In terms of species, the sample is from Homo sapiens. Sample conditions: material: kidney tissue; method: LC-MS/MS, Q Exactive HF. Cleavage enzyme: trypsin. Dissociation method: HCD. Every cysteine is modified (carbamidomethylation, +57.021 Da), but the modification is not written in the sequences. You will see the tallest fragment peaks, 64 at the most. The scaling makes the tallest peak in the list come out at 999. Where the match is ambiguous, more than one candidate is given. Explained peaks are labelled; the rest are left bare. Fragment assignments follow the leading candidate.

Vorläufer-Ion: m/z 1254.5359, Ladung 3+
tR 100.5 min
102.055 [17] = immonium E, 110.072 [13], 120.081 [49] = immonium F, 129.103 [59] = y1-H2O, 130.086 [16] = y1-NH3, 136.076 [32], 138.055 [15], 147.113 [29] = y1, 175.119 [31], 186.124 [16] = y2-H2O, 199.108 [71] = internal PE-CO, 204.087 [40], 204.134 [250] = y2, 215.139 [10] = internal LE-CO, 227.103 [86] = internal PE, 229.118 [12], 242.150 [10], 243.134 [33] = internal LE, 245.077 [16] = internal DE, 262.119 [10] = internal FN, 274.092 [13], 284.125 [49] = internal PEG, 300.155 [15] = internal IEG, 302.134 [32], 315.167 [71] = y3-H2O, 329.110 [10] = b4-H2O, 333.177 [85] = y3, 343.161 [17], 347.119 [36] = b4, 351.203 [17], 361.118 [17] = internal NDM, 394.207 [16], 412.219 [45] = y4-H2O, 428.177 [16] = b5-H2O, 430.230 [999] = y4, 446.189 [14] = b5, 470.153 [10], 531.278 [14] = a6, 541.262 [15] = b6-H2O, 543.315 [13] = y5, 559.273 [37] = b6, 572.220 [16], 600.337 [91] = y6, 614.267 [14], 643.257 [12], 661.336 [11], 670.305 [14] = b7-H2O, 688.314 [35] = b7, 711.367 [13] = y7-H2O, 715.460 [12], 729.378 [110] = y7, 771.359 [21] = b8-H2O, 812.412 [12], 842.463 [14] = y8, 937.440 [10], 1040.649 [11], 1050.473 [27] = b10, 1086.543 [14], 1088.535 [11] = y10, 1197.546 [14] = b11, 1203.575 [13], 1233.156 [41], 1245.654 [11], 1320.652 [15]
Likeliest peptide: SSGDVLETFNFLENADDSDEDEENDMIEGIPEGK with an M+1 precursor, 85%
Molecular formula: C156H234N38O68S | Backbone bonds with an ion: 15 of 33 | Measured neutral mass: 3760.586 Da (M+1 peak) | Stretches of unproven order: S1-D4, T8-N10, L12-N24, D25-M26